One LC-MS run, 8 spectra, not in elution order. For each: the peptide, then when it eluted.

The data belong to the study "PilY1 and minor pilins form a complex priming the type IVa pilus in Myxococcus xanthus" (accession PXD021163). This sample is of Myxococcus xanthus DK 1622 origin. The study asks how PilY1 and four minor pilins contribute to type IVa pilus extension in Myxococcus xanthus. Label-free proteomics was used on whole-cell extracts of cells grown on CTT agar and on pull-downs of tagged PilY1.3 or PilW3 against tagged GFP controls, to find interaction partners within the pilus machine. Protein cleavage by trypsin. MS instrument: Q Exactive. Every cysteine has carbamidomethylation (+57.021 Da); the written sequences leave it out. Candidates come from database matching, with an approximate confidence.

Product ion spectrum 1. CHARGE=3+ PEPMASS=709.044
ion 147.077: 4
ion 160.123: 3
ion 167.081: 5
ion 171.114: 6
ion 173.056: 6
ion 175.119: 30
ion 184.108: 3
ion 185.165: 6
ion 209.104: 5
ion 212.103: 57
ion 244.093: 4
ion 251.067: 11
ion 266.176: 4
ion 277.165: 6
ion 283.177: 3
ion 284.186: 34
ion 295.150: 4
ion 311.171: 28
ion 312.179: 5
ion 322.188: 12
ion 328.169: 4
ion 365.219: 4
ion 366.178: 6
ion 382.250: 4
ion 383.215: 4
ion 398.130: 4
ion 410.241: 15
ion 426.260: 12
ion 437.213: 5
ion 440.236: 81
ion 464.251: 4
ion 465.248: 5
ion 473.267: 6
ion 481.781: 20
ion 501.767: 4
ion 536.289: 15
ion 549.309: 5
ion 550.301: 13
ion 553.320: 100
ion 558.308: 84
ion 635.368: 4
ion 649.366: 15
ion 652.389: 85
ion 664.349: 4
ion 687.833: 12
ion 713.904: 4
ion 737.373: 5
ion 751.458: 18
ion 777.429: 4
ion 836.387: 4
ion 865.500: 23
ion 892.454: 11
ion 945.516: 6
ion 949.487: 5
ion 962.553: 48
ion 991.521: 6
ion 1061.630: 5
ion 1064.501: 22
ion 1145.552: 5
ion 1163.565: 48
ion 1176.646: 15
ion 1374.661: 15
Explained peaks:
| m/z | ion |
|---|---|
| 171.114 | int IG |
| 173.056 | b2 |
| 175.119 | y1 |
| 184.108 | int PN-CO |
| 209.104 | int AH |
| 212.103 | int PN |
| 244.093 | int GGE |
| 277.165 | y5^2 |
| 295.150 | y2-NH3 |
| 311.171 | int VPN |
| 312.179 | y2 |
| 322.188 | int LAH |
| 366.178 | int HID |
| 383.215 | y3 |
| 398.130 | b5-H2O |
| 410.241 | int VPNV |
| 437.213 | int AHID |
| 440.236 | y4 |
| 465.248 | int HIDV |
| 473.267 | y9-NH3^2 |
| 481.781 | y9^2 |
| 536.289 | y5-NH3 |
| 553.320 | y5 |
| 635.368 | y6-NH3 |
| 652.389 | y6 |
| 687.833 | b14^2 |
| 713.904 | y13^2 |
| 737.373 | b15^2 |
| 751.458 | y7 |
| 836.387 | b9 |
| 865.500 | y8 |
| 945.516 | y9-NH3 |
| 949.487 | b10 |
| 962.553 | y9 |
| 1061.630 | y10 |
| 1064.501 | b11 |
| 1145.552 | b12-H2O |
| 1163.565 | b12 |
| 1176.646 | y11 |
| 1374.661 | b14 |
ID: GDGGEVLAHIDVPNVVIGAHR
How sure: 0.99
tR = 46.1 min

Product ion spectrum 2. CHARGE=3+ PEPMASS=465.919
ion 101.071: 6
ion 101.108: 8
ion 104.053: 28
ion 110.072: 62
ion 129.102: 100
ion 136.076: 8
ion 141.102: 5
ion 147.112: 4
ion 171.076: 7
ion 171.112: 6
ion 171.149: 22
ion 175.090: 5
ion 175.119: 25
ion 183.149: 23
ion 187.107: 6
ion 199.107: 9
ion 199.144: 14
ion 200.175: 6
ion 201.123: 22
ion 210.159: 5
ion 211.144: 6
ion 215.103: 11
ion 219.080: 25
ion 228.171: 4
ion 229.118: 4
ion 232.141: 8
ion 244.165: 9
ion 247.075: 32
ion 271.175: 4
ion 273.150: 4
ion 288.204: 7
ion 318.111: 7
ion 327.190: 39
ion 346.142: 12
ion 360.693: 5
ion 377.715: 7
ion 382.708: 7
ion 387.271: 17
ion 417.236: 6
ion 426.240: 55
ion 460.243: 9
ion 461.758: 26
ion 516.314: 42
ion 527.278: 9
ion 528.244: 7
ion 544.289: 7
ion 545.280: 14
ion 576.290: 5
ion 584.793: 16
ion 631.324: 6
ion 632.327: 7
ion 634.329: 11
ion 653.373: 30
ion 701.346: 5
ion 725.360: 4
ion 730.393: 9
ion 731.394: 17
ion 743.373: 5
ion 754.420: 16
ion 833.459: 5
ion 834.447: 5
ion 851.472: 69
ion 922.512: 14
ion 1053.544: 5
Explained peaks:
| m/z | ion |
|---|---|
| 101.108 | a1 |
| 104.053 | immonium M |
| 110.072 | immonium H |
| 171.112 | int PT-CO |
| 175.119 | y1 |
| 187.107 | int VD-CO |
| 199.107 | int PT |
| 200.175 | a2 |
| 201.123 | int EV-CO |
| 210.159 | b2-H2O |
| 211.144 | b2-NH3 |
| 215.103 | int VD |
| 219.080 | int DM-CO |
| 228.171 | b2 |
| 229.118 | int EV |
| 247.075 | int DM |
| 271.175 | y2-NH3 |
| 288.204 | y2 |
| 318.111 | int DMA |
| 327.190 | y5^2 |
| 346.142 | int VDM |
| 377.715 | y6^2 |
| 387.271 | y3 |
| 417.236 | y7-H2O^2 |
| 426.240 | y7^2 |
| 460.243 | prec-NH3^3 |
| 461.758 | y8^2 |
| 516.314 | y4 |
| 527.278 | y9^2 |
| 528.244 | b5-NH3 |
| 545.280 | b5 |
| 584.793 | y10^2 |
| 634.329 | y11^2 |
| 653.373 | y5 |
| 725.360 | b7-H2O |
| 743.373 | b7 |
| 754.420 | y6 |
| 833.459 | y7-H2O |
| 834.447 | y7-NH3 |
| 851.472 | y7 |
| 922.512 | y8 |
| 1053.544 | y9 |
ID: KVDMAPTHEVLR
How sure: 0.99
tR = 16.6 min

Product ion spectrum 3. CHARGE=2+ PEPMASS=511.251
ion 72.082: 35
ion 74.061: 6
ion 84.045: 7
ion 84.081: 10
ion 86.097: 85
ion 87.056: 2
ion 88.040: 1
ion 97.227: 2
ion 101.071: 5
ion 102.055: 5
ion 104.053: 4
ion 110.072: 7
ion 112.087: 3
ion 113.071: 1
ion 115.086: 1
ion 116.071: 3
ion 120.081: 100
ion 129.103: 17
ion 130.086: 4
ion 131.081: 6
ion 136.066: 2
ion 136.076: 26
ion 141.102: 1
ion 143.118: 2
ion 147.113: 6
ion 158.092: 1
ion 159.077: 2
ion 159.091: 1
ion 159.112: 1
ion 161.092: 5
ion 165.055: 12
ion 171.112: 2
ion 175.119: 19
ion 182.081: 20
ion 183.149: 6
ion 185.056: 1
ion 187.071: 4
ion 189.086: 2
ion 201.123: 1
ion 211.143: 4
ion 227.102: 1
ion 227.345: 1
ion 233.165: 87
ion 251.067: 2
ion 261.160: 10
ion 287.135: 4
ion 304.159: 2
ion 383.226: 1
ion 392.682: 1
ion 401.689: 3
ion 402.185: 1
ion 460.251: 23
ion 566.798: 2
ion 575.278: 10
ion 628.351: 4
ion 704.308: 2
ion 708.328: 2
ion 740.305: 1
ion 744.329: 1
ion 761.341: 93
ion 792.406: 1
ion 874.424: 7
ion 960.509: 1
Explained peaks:
| m/z | ion |
|---|---|
| 72.082 | immonium V |
| 84.045 | immonium E-H2O |
| 86.097 | immonium L/I |
| 88.040 | immonium D |
| 102.055 | immonium E |
| 112.087 | immonium R-NH3 |
| 120.081 | immonium F |
| 143.118 | int IG-CO |
| 158.092 | y1-NH3 |
| 159.077 | int GE-CO |
| 171.112 | int IG |
| 175.119 | y1 |
| 187.071 | int GE |
| 233.165 | a2 |
| 261.160 | b2 |
| 287.135 | y2-NH3 |
| 304.159 | y2 |
| 460.251 | y4 |
| 575.278 | y5 |
| 761.341 | y7 |
| 874.424 | y8 |
ID: FIGEDGVER
How sure: 0.99
tR = 20.0 min

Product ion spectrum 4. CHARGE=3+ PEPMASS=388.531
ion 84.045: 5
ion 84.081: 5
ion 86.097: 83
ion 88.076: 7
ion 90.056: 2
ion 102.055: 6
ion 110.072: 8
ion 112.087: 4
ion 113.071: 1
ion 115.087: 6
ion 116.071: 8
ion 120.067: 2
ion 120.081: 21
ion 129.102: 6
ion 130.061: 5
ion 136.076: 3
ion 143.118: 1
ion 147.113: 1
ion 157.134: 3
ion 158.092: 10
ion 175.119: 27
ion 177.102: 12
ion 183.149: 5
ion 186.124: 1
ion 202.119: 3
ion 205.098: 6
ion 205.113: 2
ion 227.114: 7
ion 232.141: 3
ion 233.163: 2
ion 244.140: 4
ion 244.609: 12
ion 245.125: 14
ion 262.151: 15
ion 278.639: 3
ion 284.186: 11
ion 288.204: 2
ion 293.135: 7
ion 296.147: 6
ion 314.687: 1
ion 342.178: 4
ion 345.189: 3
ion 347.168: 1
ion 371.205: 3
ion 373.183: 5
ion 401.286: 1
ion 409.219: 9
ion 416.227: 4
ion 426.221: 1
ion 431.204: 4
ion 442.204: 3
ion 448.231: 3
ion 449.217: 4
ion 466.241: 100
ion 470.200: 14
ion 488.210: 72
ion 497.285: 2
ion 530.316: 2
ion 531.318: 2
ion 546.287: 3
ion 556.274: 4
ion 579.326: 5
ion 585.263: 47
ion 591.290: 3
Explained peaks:
| m/z | ion |
|---|---|
| 84.045 | immonium E-H2O |
| 86.097 | immonium L/I |
| 102.055 | immonium E |
| 112.087 | immonium R-NH3 |
| 120.081 | immonium F |
| 158.092 | y1-NH3 |
| 175.119 | y1 |
| 177.102 | int GF-CO |
| 205.098 | int GF |
| 205.113 | y3^2 |
| 227.114 | b2-NH3 |
| 244.140 | b2 |
| 244.609 | b4^2 |
| 245.125 | y2-NH3 |
| 262.151 | y2 |
| 293.135 | b5^2 |
| 345.189 | a3 |
| 373.183 | b3 |
| 409.219 | y3 |
| 448.231 | y4-H2O |
| 449.217 | y4-NH3 |
| 466.241 | y4 |
| 470.200 | b4-H2O |
| 488.210 | b4 |
| 579.326 | y5 |
| 585.263 | b5 |
ID: SREDPLGFSR
How sure: 0.99
tR = 21.5 min

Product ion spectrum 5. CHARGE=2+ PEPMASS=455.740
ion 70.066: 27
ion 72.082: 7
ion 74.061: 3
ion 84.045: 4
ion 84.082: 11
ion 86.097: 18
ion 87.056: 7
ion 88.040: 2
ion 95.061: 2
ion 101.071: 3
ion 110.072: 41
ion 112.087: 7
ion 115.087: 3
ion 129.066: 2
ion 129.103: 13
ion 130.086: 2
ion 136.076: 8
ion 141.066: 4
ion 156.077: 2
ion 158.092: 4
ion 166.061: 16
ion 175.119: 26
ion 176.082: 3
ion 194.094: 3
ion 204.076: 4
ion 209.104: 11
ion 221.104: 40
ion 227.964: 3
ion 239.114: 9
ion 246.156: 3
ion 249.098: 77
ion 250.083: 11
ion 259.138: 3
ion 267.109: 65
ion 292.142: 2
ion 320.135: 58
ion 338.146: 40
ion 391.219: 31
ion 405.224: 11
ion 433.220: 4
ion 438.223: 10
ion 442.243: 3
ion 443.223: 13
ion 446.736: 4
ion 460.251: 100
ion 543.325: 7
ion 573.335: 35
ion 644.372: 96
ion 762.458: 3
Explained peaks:
| m/z | ion |
|---|---|
| 70.066 | immonium P |
| 74.061 | immonium T |
| 84.045 | immonium E-H2O |
| 86.097 | immonium L/I |
| 110.072 | immonium H |
| 112.087 | immonium R-NH3 |
| 158.092 | y1-NH3 |
| 175.119 | y1 |
| 209.104 | int HA |
| 239.114 | a2 |
| 249.098 | b2-H2O |
| 259.138 | y2-NH3 |
| 267.109 | b2 |
| 320.135 | b3-H2O |
| 338.146 | b3 |
| 391.219 | y7^2 |
| 433.220 | b4-H2O |
| 442.243 | y4-H2O |
| 443.223 | y4-NH3 |
| 446.736 | prec-H2O^2 |
| 460.251 | y4 |
| 573.335 | y5 |
| 644.372 | y6 |
ID: EHALPSTR
How sure: 0.99
tR = 6.2 min

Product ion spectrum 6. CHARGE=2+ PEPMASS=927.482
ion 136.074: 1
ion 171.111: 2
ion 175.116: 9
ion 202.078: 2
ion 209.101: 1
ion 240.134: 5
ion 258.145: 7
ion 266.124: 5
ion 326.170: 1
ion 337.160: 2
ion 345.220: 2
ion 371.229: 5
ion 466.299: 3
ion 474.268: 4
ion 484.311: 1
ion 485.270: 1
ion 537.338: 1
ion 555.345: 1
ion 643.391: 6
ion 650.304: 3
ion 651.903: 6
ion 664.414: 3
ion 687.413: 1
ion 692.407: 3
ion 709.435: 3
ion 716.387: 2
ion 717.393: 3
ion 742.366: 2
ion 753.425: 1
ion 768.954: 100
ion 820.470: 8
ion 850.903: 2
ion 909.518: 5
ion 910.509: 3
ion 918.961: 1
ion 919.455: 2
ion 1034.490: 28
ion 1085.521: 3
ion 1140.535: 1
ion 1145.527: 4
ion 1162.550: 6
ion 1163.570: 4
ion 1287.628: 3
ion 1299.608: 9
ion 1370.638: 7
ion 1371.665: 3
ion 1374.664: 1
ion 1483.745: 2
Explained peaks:
| m/z | ion |
|---|---|
| 171.111 | int VA |
| 175.116 | y1 |
| 240.134 | b3-H2O |
| 258.145 | b3 |
| 266.124 | int HQ |
| 337.160 | int AHQ |
| 345.220 | y3 |
| 371.229 | b4 |
| 466.299 | b5-H2O |
| 474.268 | y4 |
| 484.311 | b5 |
| 537.338 | b6-H2O |
| 555.345 | b6 |
| 650.304 | y11^2 |
| 664.414 | a7 |
| 692.407 | b7 |
| 742.366 | y13^2 |
| 820.470 | b8 |
| 918.961 | prec-NH3^2 |
| 919.455 | prec-NH3^2 M+1 |
| 1034.490 | y9 |
| 1145.527 | y10-NH3 |
| 1162.550 | y10 |
| 1299.608 | y11 |
| 1370.638 | y12 |
| 1483.745 | y13 |
ID: ASVLLAHQPSNFDEVAR
How sure: 0.99
tR = 33.3 min

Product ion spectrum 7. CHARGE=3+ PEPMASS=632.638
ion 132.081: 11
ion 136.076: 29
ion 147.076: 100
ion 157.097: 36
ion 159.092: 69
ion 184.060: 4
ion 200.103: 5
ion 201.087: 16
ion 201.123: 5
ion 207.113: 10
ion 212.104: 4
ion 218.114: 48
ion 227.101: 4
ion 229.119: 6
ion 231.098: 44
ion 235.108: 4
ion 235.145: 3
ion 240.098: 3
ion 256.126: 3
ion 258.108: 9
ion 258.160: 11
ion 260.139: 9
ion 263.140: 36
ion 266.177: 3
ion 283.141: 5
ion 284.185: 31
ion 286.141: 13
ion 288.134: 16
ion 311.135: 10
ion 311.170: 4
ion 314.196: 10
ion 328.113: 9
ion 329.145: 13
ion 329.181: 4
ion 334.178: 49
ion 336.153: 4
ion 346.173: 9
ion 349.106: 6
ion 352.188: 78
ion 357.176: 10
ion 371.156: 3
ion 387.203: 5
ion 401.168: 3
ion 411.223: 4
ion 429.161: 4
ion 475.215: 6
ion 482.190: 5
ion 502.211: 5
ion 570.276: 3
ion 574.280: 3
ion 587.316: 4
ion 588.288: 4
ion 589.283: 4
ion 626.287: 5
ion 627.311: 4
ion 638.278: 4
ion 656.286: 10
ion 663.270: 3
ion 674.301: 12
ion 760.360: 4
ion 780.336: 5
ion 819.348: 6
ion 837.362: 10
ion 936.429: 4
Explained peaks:
| m/z | ion |
|---|---|
| 136.076 | immonium Y |
| 147.076 | y1 |
| 157.097 | b2 |
| 159.092 | immonium W |
| 200.103 | y2-H2O |
| 201.087 | y2-NH3 |
| 201.123 | int VT |
| 207.113 | int AY-CO |
| 218.114 | y2 |
| 229.119 | int VE |
| 235.108 | int AY |
| 235.145 | int YV-CO |
| 240.098 | int EGA-H2O |
| 258.108 | int EGA |
| 260.139 | int TW-CO |
| 263.140 | int YV |
| 286.141 | b3 |
| 288.134 | int TW |
| 329.145 | y4-NH3 |
| 334.178 | int AYV |
| 336.153 | int TAY |
| 346.173 | y4 |
| 357.176 | int VEGA |
| 387.203 | int VTW |
| 401.168 | b4 |
| 475.215 | y5 |
| 502.211 | b5 |
| 574.280 | y6 |
| 656.286 | b7-H2O |
| 674.301 | b7 |
| 760.360 | y7 |
| 819.348 | b8-H2O |
| 837.362 | b8 |
| 936.429 | b9 |
ID: GVEDTTAYVVTWVEGAAQ
How sure: 0.99
tR = 67.9 min

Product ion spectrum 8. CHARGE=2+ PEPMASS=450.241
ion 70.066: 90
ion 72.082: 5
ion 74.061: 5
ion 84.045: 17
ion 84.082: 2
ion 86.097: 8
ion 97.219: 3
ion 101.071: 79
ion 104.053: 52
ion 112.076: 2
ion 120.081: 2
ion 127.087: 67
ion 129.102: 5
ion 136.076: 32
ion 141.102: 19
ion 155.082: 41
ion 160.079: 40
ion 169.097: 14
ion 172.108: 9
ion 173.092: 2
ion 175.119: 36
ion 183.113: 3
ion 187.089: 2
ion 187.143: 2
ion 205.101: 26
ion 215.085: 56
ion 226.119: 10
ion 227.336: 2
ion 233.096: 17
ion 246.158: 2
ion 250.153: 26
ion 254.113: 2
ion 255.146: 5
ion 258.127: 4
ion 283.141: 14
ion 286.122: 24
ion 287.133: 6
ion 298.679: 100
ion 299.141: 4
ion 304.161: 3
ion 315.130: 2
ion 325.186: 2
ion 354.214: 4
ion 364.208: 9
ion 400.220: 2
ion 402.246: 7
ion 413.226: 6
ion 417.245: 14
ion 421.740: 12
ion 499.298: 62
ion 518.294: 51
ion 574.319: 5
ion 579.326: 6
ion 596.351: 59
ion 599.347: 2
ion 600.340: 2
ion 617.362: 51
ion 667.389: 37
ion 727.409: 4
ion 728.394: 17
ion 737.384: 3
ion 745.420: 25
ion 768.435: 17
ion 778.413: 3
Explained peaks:
| m/z | ion |
|---|---|
| 70.066 | immonium P |
| 72.082 | immonium V |
| 74.061 | immonium T |
| 104.053 | immonium M |
| 141.102 | int AP-CO |
| 169.097 | int AP |
| 173.092 | int TA |
| 175.119 | y1 |
| 205.101 | a2 |
| 215.085 | b2-H2O |
| 233.096 | b2 |
| 246.158 | y2 |
| 250.153 | y5^2 |
| 286.122 | b3-H2O |
| 298.679 | y6^2 |
| 325.186 | int PGVA |
| 402.246 | y4 |
| 499.298 | y5 |
| 579.326 | y6-NH3 |
| 596.351 | y6 |
| 667.389 | y7 |
| 768.435 | y8 |
ID: MTAPPGVAR
How sure: 0.99
Apparently also in the isolation window: GPQVTIER, 2+, precursor 450.25. Ions: b2 155.082, b3 283.141, y2 304.161, y3 417.245, y4 518.294, y5 617.362, y6 745.420
tR = 15.0 min